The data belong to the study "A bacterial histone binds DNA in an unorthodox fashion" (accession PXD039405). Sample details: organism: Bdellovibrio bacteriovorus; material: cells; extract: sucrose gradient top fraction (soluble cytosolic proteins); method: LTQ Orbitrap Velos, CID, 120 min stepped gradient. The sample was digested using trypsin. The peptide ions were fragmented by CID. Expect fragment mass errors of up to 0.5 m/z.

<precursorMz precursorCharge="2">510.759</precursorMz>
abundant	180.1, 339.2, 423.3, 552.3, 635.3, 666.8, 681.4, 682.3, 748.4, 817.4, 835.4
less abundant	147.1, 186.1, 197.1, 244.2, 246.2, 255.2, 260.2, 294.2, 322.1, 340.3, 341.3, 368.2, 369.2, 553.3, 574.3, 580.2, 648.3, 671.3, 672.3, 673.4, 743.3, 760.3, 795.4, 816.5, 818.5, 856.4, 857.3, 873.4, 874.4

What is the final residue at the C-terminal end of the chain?
K, that is, lysine.

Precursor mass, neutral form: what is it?
Evaluating 2 × (m/z − 1.00728) gives 1019.503 Da.

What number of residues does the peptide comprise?
Residues: 9.

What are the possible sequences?
ANSLMEEVK
Confidence in the match: good, 90%

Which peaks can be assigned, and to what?
147.1: y1
186.1: b2
246.2: y2
255.2: b3-H2O
368.2: b4-H2O
635.3: y5
748.4: y6
817.4: y7-H2O
818.5: y7-H2O M+1
835.4: y7
856.4: b8-H2O

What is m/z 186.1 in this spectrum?
m/z 186.1 is due to b2, that is, the first 2 residues (AN), charge 1+.